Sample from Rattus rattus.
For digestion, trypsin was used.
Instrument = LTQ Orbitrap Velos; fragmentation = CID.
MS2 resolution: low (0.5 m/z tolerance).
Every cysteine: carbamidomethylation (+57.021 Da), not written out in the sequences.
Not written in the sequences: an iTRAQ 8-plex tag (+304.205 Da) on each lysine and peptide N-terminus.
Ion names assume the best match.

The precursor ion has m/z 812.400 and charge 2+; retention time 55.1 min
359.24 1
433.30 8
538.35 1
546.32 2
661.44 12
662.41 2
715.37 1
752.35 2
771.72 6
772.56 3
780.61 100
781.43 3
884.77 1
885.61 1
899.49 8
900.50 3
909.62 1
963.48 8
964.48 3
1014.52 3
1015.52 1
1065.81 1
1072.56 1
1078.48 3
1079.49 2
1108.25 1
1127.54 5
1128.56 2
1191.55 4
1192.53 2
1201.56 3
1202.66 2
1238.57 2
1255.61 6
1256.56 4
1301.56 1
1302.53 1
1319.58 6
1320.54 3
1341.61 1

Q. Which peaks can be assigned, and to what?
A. 963.48 y7 | 1078.48 y8 | 1191.55 y9 | 433.30 b1 | 546.32 b2 | 661.44 b3 | 909.62 b5 | 1072.56 b6 | 1201.56 b7 | 780.61 a4 | 662.41 b3 isotope | 964.48 y7 isotope | 1079.49 y8 isotope | 1192.53 y9 isotope | 1202.66 b7 isotope

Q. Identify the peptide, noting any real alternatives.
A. QLDFTYEM(+15.99)TR [confident]

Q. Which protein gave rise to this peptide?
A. WD repeat-containing protein 81 (Wdr81, D4A929, Rattus norvegicus), residues 408 to 417.

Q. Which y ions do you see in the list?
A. y7, y8 and y9.

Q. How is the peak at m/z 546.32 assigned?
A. The peak at m/z 546.32 comes from b2, that is, the first 2 residues (QL), charge 1+.